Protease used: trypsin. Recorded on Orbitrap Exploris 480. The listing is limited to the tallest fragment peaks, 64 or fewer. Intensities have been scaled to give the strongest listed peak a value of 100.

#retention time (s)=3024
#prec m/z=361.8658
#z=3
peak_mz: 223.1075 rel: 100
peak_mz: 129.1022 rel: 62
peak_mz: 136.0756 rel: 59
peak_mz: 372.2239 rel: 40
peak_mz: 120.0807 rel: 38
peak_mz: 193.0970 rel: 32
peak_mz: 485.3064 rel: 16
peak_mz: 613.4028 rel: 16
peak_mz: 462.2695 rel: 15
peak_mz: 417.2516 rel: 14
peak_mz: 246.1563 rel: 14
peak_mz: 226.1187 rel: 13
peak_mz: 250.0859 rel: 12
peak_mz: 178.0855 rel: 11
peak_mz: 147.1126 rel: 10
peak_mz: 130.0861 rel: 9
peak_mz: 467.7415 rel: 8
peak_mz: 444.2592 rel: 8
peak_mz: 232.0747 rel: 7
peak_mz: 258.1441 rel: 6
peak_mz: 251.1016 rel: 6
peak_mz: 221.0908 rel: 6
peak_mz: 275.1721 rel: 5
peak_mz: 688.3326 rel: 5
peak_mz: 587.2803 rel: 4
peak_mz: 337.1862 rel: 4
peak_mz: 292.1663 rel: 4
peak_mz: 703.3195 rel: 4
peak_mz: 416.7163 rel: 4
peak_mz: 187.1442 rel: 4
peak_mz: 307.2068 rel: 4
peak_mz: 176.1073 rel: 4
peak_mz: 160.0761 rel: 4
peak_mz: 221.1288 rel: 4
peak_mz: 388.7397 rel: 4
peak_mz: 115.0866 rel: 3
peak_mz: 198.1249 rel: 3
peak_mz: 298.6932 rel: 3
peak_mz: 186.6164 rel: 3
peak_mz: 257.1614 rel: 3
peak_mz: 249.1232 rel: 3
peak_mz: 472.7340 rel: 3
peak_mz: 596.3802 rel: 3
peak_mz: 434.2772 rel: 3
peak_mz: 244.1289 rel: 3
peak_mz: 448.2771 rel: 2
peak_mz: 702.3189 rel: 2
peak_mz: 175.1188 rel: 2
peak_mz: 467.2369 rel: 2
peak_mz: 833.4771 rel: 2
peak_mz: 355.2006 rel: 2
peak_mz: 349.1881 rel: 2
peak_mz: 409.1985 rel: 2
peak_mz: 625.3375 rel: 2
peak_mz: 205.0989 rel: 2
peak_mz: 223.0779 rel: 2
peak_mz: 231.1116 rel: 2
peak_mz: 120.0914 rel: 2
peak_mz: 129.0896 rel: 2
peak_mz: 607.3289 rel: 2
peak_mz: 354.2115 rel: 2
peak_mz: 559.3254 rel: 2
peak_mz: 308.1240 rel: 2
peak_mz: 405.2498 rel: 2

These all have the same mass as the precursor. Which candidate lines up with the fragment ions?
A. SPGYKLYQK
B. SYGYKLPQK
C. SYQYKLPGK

B.

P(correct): 99%
Identified fragments: a(2) 223.1075; y(1)-H2O 129.1022; imm(Y) 136.0756; y(3) 372.2239; internal YG-CO 193.0970; y(4) 485.3064; y(5) 613.4028; internal GYKL 462.2695; y(7)^2+ 417.2516; internal PQ 226.1187; y(1) 147.1126; y(1)-NH3 130.0861; y(2)-NH3 258.1441; b(2) 251.1016; internal YG 221.0908; y(2) 275.1721; internal YK 292.1663; y(5)^2+ 307.2068; y(6)^2+ 388.7397; internal PQ-CO 198.1249; y(5)-NH3^2+ 298.6932; y(3)^2+ 186.6164; y(2)-H2O 257.1614; y(5)-NH3 596.3802; y(7) 833.4771; y(3)-NH3 355.2006; internal GYK 349.1881; y(3)-H2O 354.2115; b(3) 308.1240; internal YKL 405.2498